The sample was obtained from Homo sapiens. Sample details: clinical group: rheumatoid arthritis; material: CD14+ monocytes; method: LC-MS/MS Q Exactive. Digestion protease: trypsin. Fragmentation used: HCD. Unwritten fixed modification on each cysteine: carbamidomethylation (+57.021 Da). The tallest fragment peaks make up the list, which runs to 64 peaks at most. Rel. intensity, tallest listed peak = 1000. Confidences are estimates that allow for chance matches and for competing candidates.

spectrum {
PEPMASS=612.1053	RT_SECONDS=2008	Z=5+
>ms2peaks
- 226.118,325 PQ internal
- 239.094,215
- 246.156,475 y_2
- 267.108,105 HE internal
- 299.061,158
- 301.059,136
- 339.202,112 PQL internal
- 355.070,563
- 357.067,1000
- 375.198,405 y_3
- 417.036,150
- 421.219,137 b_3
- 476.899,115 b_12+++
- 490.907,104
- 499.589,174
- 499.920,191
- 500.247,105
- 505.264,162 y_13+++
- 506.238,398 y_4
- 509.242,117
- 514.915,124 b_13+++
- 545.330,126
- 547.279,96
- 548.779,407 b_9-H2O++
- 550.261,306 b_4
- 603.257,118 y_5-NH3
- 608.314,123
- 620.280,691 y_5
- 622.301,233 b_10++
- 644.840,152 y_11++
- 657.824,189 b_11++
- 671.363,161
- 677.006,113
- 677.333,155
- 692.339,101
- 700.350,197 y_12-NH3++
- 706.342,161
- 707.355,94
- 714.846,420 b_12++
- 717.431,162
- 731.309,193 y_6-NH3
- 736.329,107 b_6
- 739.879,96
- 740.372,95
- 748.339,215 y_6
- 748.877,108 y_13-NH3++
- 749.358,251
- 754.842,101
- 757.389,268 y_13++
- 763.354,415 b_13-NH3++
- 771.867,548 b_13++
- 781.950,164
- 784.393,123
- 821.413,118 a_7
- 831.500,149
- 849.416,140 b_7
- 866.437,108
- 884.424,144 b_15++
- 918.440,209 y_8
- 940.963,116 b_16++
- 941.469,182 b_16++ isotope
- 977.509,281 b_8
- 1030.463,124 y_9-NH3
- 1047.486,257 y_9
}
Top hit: RTYEEGLKHEANNPQLKEGLQNMEAR with an M+1 precursor, probability 90%
Elemental formula: C128H207N41O44S
Calculated mass: 3054.4941 Da
Protein: Stress-induced-phosphoprotein 1 (STIP1, P31948)
Species: Homo sapiens
Stretches of unproven order: R1-Y3, E5-G6, H9-E10, P14-Q15, G19-L20, A25-R26